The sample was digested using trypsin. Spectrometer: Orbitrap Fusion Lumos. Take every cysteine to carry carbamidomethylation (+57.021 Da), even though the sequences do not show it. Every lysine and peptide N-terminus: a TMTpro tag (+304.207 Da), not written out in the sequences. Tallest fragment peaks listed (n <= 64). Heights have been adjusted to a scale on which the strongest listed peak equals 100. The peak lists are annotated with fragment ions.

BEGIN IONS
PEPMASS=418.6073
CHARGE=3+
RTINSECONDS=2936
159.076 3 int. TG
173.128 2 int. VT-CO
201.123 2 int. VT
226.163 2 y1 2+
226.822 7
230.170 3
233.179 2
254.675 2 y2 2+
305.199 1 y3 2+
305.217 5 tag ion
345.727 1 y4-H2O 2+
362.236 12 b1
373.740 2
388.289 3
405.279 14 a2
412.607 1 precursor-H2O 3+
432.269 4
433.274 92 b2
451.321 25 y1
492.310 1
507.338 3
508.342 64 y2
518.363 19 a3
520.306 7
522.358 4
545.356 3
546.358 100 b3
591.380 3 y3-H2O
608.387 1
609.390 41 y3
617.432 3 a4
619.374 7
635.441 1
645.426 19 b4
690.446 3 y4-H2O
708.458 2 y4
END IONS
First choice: GAIVTGK
P(correct): 0.99
Mods: only the fixed ones
Chemical formula: C44[13C]14H102N10[15N]4O15
Precursor mass error: +0.0 ppm
Explained intensity: 90%
Cleavages seen: 6 of 6
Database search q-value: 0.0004
Order taken from the database: none